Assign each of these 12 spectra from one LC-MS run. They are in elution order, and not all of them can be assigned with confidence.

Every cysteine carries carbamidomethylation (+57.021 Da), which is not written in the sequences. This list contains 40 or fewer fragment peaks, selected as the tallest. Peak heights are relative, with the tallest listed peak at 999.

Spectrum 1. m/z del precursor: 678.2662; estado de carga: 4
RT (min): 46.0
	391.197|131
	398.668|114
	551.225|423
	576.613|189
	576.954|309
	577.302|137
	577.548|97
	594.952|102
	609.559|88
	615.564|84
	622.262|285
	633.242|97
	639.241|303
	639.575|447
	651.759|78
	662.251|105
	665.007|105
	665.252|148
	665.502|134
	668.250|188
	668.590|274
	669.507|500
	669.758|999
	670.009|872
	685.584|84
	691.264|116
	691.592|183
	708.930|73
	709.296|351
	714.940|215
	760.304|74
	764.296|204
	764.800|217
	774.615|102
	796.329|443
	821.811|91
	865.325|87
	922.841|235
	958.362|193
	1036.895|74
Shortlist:
- RYESYGMHSDDDANSDASSACSER	fairly confident
Cleavages seen: 7 of 23 | Protein match: CLIP-associating protein 2 (Clasp2, Q8BRT1) | Taxon: Mus musculus
Peak identities: 796.329 -> y7, 551.225 -> y4, 709.296 -> y6, 639.241 -> y23++++, 622.262 -> y5, 764.800 -> b13++ isotope, 764.296 -> b13++, 391.197 -> y3, 398.668 -> y7++, 662.251 -> b11-H2O++

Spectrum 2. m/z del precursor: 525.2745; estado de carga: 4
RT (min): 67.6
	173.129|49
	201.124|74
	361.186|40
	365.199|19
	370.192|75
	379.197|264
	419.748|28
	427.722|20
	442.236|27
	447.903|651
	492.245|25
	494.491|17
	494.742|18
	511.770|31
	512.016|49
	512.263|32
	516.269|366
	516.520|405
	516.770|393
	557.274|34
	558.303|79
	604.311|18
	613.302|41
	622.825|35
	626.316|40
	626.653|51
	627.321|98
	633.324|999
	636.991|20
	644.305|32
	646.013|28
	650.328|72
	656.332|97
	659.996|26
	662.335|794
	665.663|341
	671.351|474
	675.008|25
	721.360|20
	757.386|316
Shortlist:
- LSSRPSEPETNLNSWPRK	fairly confident
Cleavages seen: 7 of 17 | Protein match: Phosphatase and actin regulator 4 (Phactr4, Q501J7) | Taxon: Mus musculus
Peak identities: 633.324 -> y16+++, 662.335 -> y17+++, 447.903 -> y11+++, 671.351 -> y11++, 757.386 -> b7, 379.197 -> b7++, 656.332 -> b12++, 558.303 -> y9++, 370.192 -> b7-H2O++, 201.124 -> b2, 173.129 -> a2, 622.825 -> y10++, 492.245 -> b9++, 427.722 -> b8++, 604.311 -> y15+++

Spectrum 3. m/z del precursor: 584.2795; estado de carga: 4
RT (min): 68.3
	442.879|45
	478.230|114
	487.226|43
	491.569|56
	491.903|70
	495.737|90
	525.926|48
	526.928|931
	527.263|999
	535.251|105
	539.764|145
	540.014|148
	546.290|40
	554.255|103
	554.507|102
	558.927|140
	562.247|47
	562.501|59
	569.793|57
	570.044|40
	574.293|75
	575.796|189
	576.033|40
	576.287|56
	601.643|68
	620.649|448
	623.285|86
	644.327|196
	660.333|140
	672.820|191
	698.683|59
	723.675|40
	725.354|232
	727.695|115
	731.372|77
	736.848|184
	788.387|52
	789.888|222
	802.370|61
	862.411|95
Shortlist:
- SKGDKPEAETDSVQMANEELR	fairly confident
Cleavages seen: 6 of 20 | Protein match: Janus kinase and microtubule-interacting protein 1 (Jakmip1, Q8BVL9) | Taxon: Mus musculus
Peak identities: 725.354 -> b7-NH3, 672.820 -> b13++, 736.848 -> b14++, 558.927 -> b16+++, 660.333 -> y5, 535.251 -> b15+++, 862.411 -> y7, 495.737 -> y8++, 623.285 -> b12++, 731.372 -> y6, 491.903 -> b14+++ isotope, 802.370 -> b15++, 491.569 -> b14+++, 487.226 -> y8-NH3++, 546.290 -> y4

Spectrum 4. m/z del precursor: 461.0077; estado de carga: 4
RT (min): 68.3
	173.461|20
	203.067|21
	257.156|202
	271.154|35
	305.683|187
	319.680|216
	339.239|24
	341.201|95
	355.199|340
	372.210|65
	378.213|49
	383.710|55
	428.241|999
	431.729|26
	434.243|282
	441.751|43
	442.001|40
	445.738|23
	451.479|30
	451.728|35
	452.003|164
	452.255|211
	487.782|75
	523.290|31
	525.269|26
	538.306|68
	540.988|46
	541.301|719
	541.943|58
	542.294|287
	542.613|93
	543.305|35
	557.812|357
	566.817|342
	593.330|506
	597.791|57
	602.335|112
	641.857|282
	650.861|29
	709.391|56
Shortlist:
- SDKPIPAGTARPNTFLR	fairly confident
Cleavages seen: 6 of 16 | Protein match: Eukaryotic translation initiation factor 4 gamma 3 (Eif4g3, Q80XI3) | Taxon: Mus musculus
Peak identities: 541.301 -> b5, 593.330 -> y11-H2O++, 557.812 -> y10-H2O++, 566.817 -> y10++, 355.199 -> b7++, 434.243 -> y12+++, 641.857 -> y12-H2O++, 319.680 -> b6++, 602.335 -> y11++, 487.782 -> y8++, 538.306 -> y9++, 709.391 -> b7, 383.710 -> b8++, 378.213 -> y10+++, 271.154 -> b5++, 523.290 -> b5-H2O, 650.861 -> y12++, 339.239 -> internal-KPI, 203.067 -> b2

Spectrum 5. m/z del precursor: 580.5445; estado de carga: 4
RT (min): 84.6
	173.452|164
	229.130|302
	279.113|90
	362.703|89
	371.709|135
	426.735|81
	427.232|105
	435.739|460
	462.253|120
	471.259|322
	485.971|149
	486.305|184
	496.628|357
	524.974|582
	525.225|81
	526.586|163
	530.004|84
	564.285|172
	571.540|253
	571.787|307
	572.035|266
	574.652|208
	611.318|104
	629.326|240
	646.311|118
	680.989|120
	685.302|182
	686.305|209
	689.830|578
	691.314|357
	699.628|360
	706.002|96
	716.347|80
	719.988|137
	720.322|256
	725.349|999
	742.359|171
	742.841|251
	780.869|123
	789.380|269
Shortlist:
- ERTLELQASSEQDKEEWIK	fairly confident
Cleavages seen: 5 of 18 | Protein match: FYVE, RhoGEF and PH domain-containing protein 4 (Fgd4, Q91ZT5) | Taxon: Mus musculus
Peak identities: 725.349 -> y12++, 689.830 -> y11++, 435.739 -> b7++, 471.259 -> b8++, 789.380 -> y13++, 629.326 -> b5, 564.285 -> y14+++, 526.586 -> y13+++, 371.709 -> b6++, 780.869 -> y13-NH3++, 462.253 -> b8-H2O++, 646.311 -> y10++, 427.232 -> b7-NH3++, 611.318 -> b5-H2O, 362.703 -> b6-H2O++, 426.735 -> b7-H2O++, 716.347 -> y12-H2O++

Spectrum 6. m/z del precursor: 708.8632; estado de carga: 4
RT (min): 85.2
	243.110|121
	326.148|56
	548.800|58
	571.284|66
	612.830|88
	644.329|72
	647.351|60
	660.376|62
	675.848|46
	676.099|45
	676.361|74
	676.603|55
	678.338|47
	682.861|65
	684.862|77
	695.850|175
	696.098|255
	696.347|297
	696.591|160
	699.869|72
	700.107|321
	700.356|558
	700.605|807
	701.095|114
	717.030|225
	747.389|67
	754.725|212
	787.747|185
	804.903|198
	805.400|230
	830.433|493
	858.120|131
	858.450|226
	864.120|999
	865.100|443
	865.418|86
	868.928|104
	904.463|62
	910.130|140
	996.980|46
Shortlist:
- NQTQVLRQQQDEAYLASLRADQEK	fairly confident
Cleavages seen: 11 of 23 | Protein match: FAS-associated factor 2 (Faf2, Q3TDN2) | Taxon: Mus musculus
Peak identities: 864.120 -> y22+++, 830.433 -> y21+++, 805.400 -> y14++ isotope, 717.030 -> y18+++, 754.725 -> y19+++, 804.903 -> y14++, 787.747 -> y20+++, 243.110 -> b2, 868.928 -> y15++, 612.830 -> b10++, 747.389 -> y13++, 571.284 -> b5, 682.861 -> y12++, 647.351 -> y11++, 548.800 -> b9++, 326.148 -> b3-H2O, 996.980 -> y17++

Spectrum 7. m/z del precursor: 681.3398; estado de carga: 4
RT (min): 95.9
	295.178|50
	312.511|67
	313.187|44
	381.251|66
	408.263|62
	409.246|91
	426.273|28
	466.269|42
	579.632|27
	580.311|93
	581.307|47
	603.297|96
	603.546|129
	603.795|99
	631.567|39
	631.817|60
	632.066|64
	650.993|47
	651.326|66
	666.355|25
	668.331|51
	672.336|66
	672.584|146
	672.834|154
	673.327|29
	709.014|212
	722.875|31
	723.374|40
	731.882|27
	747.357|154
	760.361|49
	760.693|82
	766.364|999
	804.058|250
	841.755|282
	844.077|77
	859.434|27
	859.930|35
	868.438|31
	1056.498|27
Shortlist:
- QALLGDSSSQSWNAGVADRYGRLDR	fairly confident
Cleavages seen: 9 of 24 | Protein match: Syntaxin-6 (Stx6, Q9JKK1) | Taxon: Mus musculus
Peak identities: 766.364 -> y21+++, 841.755 -> y23+++, 804.058 -> y22+++, 709.014 -> y19+++, 747.357 -> y20+++, 603.546 -> y22++++ isotope, 603.795 -> y22++++ 2nd isotope, 603.297 -> y22++++, 580.311 -> b6-H2O, 409.246 -> b4-NH3, 312.511 -> y7+++, 651.326 -> y17+++ isotope, 632.066 -> y23++++ 2nd isotope, 408.263 -> b4-H2O, 631.817 -> y23++++ isotope, 668.331 -> b7-NH3, 295.178 -> b3-H2O, 650.993 -> y17+++, 313.187 -> b3, 466.269 -> b5-NH3, 723.374 -> y13-NH3++, 631.567 -> y23++++, 859.930 -> y15-NH3++, 868.438 -> y15++, 722.875 -> y13-H2O++, 426.273 -> b4, 731.882 -> y13++, 1056.498 -> b11-H2O, 859.434 -> y15-H2O++

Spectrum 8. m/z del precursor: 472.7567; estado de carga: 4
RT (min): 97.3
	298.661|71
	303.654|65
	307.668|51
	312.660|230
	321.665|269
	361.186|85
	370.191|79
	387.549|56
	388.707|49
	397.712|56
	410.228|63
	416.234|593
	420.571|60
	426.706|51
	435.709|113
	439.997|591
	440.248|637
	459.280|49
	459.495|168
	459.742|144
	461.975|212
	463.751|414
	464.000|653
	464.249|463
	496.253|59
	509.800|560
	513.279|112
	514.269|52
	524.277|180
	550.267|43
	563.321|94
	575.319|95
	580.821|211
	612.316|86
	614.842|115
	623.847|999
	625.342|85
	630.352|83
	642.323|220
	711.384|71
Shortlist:
- ERLDQPMTEIVSRVSK	fairly confident
Cleavages seen: 5 of 15 | Protein match: Ubiquitin-like modifier-activating enzyme 1 (Uba1, Q02053) | Taxon: Mus musculus
Peak identities: 623.847 -> y11++, 416.234 -> y11+++, 509.800 -> y9++, 321.665 -> b5++, 312.660 -> b5-H2O++, 642.323 -> b5, 614.842 -> y11-H2O++, 435.709 -> b7++, 513.279 -> internal-RLDQ, 575.319 -> y10++, 361.186 -> b6-H2O++, 370.191 -> b6++, 496.253 -> b4-H2O, 514.269 -> b4, 426.706 -> b7-H2O++, 459.280 -> y8++

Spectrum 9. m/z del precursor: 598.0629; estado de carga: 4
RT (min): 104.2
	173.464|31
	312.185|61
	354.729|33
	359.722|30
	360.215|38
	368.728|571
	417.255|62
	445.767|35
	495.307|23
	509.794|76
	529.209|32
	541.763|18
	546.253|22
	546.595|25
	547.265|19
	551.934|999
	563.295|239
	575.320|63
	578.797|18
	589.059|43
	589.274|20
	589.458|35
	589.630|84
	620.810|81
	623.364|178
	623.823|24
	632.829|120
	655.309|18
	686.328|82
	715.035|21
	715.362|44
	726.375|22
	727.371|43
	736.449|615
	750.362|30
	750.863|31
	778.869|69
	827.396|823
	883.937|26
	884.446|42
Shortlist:
- GRPALQLPGQMDPGWHVSSVTR	fairly confident
Cleavages seen: 8 of 21 | Protein match: Cyclin-dependent kinase-like 5 (Cdkl5, A0A0G2JGW6) | Taxon: Mus musculus
Peak identities: 551.934 -> y15+++, 827.396 -> y15++, 736.449 -> b7, 368.728 -> b7++, 563.295 -> y10++, 623.364 -> b6, 632.829 -> b12++, 589.630 -> y16+++, 686.328 -> y12++, 620.810 -> y11++, 509.794 -> b10++, 778.869 -> y14++, 575.320 -> b11++, 417.255 -> b8++, 312.185 -> b6++, 884.446 -> y16++ isotope, 360.215 -> b7-NH3++, 445.767 -> b9++, 529.209 -> internal-PGQMD, 750.863 -> y13++ isotope, 750.362 -> y13++, 359.722 -> b7-H2O++, 883.937 -> y16++, 623.823 -> b12-H2O++, 495.307 -> b5

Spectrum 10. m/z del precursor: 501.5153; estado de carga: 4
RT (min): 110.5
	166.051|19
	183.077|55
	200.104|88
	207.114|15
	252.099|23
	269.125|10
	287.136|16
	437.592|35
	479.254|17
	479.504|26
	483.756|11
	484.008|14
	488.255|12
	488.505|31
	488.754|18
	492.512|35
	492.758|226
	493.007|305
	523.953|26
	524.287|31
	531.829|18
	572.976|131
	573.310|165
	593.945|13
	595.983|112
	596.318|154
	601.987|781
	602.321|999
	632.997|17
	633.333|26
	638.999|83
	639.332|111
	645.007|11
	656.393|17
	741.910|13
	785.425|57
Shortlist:
- AQSFSGDFTHRLPLLGEK	fairly confident
Cleavages seen: 7 of 17 | Protein match: Transmembrane protein 87A (Tmem87a, Q8BXN9) | Taxon: Mus musculus
Peak identities: 602.321 -> y16+++ isotope, 601.987 -> y16+++, 573.310 -> y15+++ isotope, 572.976 -> y15+++, 200.104 -> b2, 785.425 -> y14++, 183.077 -> b2-NH3, 437.592 -> y11+++, 524.287 -> y14+++ isotope, 523.953 -> y14+++, 531.829 -> y9++, 287.136 -> b3, 484.008 -> y17++++ isotope, 741.910 -> y13++, 483.756 -> y17++++, 269.125 -> b3-H2O

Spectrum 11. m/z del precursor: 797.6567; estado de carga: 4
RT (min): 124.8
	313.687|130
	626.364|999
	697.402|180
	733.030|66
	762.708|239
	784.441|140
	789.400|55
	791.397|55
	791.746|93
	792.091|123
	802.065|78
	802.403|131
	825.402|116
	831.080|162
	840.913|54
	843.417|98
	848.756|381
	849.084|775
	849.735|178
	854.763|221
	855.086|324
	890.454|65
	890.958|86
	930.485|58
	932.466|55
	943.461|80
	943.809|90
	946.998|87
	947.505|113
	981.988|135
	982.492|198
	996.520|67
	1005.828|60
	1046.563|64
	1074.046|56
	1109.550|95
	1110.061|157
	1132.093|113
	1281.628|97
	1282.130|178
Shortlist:
- RELAGVLPQVHGSWESLNEDWSAPPASVR	tentative
Peak identities: 626.364 -> b6, 854.763 -> b23+++, 697.402 -> y7, 1282.130 -> b23++ isotope, 831.080 -> b22+++, 1110.061 -> b20++ isotope, 784.441 -> y8, 802.403 -> b21+++ isotope, 313.687 -> b6++, 1281.628 -> b23++, 1109.550 -> b20++, 802.065 -> b21+++, 930.485 -> b17++

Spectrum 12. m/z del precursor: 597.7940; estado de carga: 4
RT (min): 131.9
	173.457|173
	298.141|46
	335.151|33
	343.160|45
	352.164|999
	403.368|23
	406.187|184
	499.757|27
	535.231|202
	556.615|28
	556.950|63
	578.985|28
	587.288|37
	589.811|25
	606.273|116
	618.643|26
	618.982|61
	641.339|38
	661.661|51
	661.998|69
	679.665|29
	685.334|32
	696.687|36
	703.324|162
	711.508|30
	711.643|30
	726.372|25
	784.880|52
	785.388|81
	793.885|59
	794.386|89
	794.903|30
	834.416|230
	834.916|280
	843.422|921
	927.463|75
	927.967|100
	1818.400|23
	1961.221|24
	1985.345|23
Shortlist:
- TLHPVYDELFHFSVPAEACR	fairly confident
Cleavages seen: 8 of 19 | Protein match: BAI1-associated protein 3 (Baiap3, Q80TT2) | Taxon: Mus musculus
Peak identities: 352.164 -> y6++, 843.422 -> b14++, 834.916 -> b14-H2O++ isotope, 834.416 -> b14-H2O++, 535.231 -> y4, 406.187 -> y3, 703.324 -> y6, 606.273 -> y5, 927.967 -> b16++ isotope, 794.386 -> b13++ isotope, 785.388 -> b13-H2O++ isotope, 927.463 -> b16++, 661.998 -> b17+++ isotope, 793.885 -> b13++, 784.880 -> b13-H2O++, 661.661 -> b17+++, 298.141 -> internal-PAE, 343.160 -> y6-H2O++, 587.288 -> y10++, 335.151 -> y2, 685.334 -> b18+++, 679.665 -> y17+++, 618.643 -> b16+++

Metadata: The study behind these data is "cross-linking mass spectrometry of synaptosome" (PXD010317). Source species: Mus musculus. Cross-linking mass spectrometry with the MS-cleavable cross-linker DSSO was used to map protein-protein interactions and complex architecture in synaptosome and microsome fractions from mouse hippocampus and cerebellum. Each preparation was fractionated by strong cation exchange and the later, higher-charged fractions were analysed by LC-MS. Sample details: run type: fraction series; strain: C57BL/6; material: cerebellum; extract: synaptosome fraction; treatment: DSSO cross-linking; fraction: SCX fraction 19. Cleavage enzyme: trypsin. Instrument: LTQ Orbitrap Elite (fragmentation by CID).